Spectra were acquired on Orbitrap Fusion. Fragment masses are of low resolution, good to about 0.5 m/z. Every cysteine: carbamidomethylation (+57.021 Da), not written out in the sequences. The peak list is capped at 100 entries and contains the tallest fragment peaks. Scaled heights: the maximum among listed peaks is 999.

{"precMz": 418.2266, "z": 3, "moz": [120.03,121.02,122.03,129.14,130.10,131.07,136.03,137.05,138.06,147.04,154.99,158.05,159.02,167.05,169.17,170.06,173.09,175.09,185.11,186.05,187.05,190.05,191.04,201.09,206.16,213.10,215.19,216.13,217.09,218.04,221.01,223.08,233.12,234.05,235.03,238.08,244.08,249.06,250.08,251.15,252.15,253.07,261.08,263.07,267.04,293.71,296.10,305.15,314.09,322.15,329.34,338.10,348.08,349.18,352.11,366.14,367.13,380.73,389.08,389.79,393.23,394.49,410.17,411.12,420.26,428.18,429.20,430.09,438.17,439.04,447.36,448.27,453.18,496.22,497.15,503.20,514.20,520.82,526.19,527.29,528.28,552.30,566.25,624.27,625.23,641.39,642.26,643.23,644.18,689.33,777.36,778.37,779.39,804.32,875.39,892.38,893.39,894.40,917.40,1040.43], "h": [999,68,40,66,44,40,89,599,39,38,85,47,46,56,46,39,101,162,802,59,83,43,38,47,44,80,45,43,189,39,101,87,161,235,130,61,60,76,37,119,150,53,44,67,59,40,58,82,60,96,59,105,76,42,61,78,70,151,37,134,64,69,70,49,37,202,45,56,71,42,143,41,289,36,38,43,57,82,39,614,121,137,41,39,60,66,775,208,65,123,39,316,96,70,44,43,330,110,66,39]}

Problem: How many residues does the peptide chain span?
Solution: The peptide is 10 residues long.

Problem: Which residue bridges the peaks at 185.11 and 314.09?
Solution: With a residue mass of 129.04, glutamate (E) matches the gap of 128.98.

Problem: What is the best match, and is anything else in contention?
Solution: VLFDK[Label:13C(6)15N(2)]DVNER[Label:13C(6)15N(4)], 0.99

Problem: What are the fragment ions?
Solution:
120.03	immonium F
185.11	y1
642.26	y5
527.29	y4
893.39	y7
778.37	y6
643.23	y5 M+1
428.18	y3
380.73	y6-H2O^2+
447.36	y7^2+
389.79	y6^2+
528.28	y4 M+1
894.40	y7 M+1
779.39	y6 M+1
322.15	y5^2+
520.82	y8^2+
213.10	b2
410.17	y3-H2O
314.09	y2
296.10	y2-H2O
167.05	y1-H2O
429.20	y3 M+1
1040.43	y8

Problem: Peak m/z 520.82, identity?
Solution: m/z 520.82 is assigned as y8^2+, that is, the last 8 residues (FDKDVNER), charge 2+.

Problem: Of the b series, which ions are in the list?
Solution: b2.

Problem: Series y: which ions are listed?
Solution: y1, y2, y3, y4, y5, y6, y7 and y8.